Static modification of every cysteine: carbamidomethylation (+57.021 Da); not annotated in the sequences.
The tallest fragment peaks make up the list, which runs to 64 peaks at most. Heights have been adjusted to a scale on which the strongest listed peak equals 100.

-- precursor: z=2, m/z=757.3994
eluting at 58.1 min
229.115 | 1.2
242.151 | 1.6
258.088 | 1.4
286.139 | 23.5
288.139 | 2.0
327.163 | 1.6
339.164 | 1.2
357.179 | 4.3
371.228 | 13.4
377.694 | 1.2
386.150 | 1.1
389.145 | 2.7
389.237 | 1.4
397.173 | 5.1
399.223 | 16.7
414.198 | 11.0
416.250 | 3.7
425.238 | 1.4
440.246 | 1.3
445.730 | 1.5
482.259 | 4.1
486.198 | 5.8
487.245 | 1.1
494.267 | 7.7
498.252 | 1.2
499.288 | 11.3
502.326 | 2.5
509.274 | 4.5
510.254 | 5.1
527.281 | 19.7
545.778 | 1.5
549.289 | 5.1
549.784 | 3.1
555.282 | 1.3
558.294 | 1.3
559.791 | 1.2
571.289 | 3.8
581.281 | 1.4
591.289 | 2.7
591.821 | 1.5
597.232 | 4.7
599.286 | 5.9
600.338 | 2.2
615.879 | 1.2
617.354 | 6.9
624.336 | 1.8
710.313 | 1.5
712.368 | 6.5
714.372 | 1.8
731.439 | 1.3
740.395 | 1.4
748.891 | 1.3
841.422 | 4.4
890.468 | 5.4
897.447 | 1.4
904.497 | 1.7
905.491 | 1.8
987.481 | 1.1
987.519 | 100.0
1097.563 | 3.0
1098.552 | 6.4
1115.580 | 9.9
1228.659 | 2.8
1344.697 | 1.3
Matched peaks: nothing assigned
Possible sequences: no reliable match

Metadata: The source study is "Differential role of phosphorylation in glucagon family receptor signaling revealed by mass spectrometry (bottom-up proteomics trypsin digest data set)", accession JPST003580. Species of origin: Homo sapiens. The digesting enzyme was trypsin.